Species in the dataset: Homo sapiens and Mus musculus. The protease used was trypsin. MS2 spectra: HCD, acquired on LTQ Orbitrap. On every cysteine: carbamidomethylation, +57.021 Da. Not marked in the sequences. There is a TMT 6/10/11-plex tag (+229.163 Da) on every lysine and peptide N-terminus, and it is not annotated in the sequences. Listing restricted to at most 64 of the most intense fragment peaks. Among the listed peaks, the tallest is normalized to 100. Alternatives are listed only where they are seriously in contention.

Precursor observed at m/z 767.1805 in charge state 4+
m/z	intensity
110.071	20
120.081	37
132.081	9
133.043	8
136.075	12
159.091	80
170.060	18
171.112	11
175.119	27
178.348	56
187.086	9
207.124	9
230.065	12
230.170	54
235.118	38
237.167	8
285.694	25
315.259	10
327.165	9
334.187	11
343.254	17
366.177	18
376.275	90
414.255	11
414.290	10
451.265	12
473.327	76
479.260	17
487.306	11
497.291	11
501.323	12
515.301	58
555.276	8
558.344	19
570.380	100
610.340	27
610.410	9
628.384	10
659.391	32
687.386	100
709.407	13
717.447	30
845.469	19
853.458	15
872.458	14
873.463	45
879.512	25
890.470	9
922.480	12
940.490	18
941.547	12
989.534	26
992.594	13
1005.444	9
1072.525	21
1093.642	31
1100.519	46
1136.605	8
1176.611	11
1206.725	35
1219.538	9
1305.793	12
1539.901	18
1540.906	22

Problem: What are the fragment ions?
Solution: 175.119 is y1 +R, 610.340 is y5, 709.407 is y6 +V, 879.512 is y8 +GL, 992.594 is y9 +L, 1093.642 is y10 +T, 1206.725 is y11 +I, 1305.793 is y12 +V, 1539.901 is y14 +PH, 343.254 is b1 +I, 414.290 is b2 +A, 501.323 is b3 +S, 558.344 is b4 +G, 687.386 is b5 +E, 873.463 is b6 +W, 315.259 is a1, 473.327 is a3, 659.391 is a5, 845.469 is a6, 327.165 is internal PTQ, 334.187 is internal VPH, 451.265 is internal HVIT, 555.276 is internal PTQLD, 110.071 is H immonium, 159.091 is W immonium, 230.170 is intact tag, 1540.906 is y14 isotope

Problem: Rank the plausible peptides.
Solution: IASGEWPTQLDVPHVITLGLVGLQHR (prob. 0.99)